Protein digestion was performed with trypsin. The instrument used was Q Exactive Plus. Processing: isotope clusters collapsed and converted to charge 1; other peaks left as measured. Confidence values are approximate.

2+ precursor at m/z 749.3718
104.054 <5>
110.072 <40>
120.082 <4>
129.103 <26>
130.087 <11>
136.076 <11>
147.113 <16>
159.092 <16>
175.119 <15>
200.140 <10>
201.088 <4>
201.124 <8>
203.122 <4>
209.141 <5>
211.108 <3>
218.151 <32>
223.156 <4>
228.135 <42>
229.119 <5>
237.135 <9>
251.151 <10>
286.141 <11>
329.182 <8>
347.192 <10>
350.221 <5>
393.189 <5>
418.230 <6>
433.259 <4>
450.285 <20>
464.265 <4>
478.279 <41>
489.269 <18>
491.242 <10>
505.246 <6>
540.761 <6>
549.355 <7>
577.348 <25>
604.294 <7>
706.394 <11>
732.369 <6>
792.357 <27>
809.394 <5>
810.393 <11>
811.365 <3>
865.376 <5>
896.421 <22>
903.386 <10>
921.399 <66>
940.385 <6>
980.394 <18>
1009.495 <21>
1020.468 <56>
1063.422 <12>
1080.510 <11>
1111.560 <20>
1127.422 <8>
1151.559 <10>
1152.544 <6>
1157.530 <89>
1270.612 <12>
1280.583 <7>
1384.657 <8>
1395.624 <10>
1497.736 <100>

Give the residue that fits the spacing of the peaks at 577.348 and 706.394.
The separation is 129.046, consistent with glutamate (E) at residue mass 129.043.

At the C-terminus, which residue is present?
It is lysine (K).

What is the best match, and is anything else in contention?
LNIHVEGMDAAEAK 99%

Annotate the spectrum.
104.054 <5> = imm. M
110.072 <40> = imm. H
120.082 <4> = unassigned
129.103 <26> = y1-H2O
130.087 <11> = y1-NH3
136.076 <11> = unassigned
147.113 <16> = y1
159.092 <16> = unassigned
175.119 <15> = unassigned
200.140 <10> = a2
201.088 <4> = int AE
201.124 <8> = y2-NH3
203.122 <4> = unassigned
209.141 <5> = int HV-CO
211.108 <3> = b2-NH3
218.151 <32> = y2
223.156 <4> = int IH-CO
228.135 <42> = b2
229.119 <5> = int VE
237.135 <9> = int HV
251.151 <10> = int IH
286.141 <11> = int VEG
329.182 <8> = y3-H2O
347.192 <10> = y3
350.221 <5> = int IHV
393.189 <5> = unassigned
418.230 <6> = y4
433.259 <4> = unassigned
450.285 <20> = a4
464.265 <4> = int NIHV
478.279 <41> = b4
489.269 <18> = y5
491.242 <10> = unassigned
505.246 <6> = b9²⁺
540.761 <6> = b10²⁺
549.355 <7> = a5
577.348 <25> = b5
604.294 <7> = y6
706.394 <11> = b6
732.369 <6> = unassigned
792.357 <27> = y8
809.394 <5> = unassigned
810.393 <11> = unassigned
811.365 <3> = unassigned
865.376 <5> = unassigned
896.421 <22> = unassigned
903.386 <10> = y9-H2O
921.399 <66> = y9
940.385 <6> = unassigned
980.394 <18> = unassigned
1009.495 <21> = unassigned
1020.468 <56> = y10
1063.422 <12> = unassigned
1080.510 <11> = b10
1111.560 <20> = unassigned
1127.422 <8> = unassigned
1151.559 <10> = b11
1152.544 <6> = unassigned
1157.530 <89> = y11
1270.612 <12> = y12
1280.583 <7> = b12
1384.657 <8> = y13
1395.624 <10> = unassigned
1497.736 <100> = prec

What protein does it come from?
Organic hydroperoxide resistance protein (HWQ14_01620, A0A7H8U9E0), residues 101 to 114 (shared; other genes: 1).